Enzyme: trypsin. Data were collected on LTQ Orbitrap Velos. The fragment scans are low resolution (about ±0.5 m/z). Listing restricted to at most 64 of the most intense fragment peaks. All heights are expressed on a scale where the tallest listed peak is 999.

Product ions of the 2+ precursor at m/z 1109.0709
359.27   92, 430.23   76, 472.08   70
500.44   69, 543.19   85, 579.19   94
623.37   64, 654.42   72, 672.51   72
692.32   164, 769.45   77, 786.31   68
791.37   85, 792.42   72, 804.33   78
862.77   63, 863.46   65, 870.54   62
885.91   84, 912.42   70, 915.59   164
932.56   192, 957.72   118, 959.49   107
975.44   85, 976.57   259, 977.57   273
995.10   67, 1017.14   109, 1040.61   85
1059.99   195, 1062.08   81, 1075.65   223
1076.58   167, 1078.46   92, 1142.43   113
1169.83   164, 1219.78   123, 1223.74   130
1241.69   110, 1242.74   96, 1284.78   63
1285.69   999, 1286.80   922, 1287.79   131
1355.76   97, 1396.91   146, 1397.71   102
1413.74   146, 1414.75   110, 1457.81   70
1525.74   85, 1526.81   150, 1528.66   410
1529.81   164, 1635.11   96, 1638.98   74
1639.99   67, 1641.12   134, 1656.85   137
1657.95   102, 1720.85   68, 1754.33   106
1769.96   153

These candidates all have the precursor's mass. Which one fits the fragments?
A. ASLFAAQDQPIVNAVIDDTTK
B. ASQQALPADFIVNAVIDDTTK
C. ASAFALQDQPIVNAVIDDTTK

C fits best. Matched b and y ion counts: 18 for A, 12 for B and 20 for C.

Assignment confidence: 99%
Interpreted peaks: 359.27 -> b4-18; 430.23 -> b5-18; 543.19 -> b6-18; 579.19 -> y5; 672.51 -> b7-17; 692.32 -> y6; 786.31 -> b8-18; 791.37 -> y7; 804.33 -> b8; 915.59 -> b9-17; 932.56 -> b9; 959.49 -> y9-17; 976.57 -> y9; 1075.65 -> y10; 1076.58 -> y10 iso1; 1142.43 -> b11; 1223.74 -> b12-18; 1241.69 -> b12; 1242.74 -> b12 iso1; 1285.69 -> y12; 1286.80 -> y12 iso1; 1355.76 -> b13; 1413.74 -> y13; 1414.75 -> y13 iso1; 1525.74 -> b15; 1528.66 -> y14; 1529.81 -> y14 iso1; 1656.85 -> y15; 1657.95 -> y15 iso1; 1769.96 -> y16